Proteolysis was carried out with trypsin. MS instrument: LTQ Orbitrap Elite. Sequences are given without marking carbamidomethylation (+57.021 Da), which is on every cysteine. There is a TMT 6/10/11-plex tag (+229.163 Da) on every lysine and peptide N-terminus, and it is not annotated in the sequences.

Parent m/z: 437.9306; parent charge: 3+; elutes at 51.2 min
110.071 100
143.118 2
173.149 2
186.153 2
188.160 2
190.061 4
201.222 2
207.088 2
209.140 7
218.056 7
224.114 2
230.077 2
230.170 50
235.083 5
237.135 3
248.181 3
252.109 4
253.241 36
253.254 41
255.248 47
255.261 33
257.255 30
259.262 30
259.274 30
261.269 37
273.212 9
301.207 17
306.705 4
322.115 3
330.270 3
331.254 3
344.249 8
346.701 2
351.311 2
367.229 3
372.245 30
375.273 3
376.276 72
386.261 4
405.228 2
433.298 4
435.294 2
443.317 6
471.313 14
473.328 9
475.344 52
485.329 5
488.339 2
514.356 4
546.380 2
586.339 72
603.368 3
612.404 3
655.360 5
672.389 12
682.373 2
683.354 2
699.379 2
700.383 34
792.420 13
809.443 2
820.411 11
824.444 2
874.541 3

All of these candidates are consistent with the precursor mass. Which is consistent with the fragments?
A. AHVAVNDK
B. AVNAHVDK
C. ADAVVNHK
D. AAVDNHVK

AAVDNHVK, option D.

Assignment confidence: confident
Annotated peaks:
  376.276 y1
  475.344 y2
  612.404 y3
  306.705 y3++
  301.207 b1
  372.245 b2
  471.313 b3
  586.339 b4
  700.383 b5
  824.444 y5-NH3
  682.373 b5-H2O
  683.354 b5-NH3
  820.411 b6-NH3
  273.212 a1
  344.249 a2
  443.317 a3
  672.389 a5
  209.140 internal-HV-CO
  224.114 internal-NH-CO
  230.077 internal-DN
  237.135 internal-HV
  252.109 internal-NH
  110.071 immonium H
  230.170 intact tag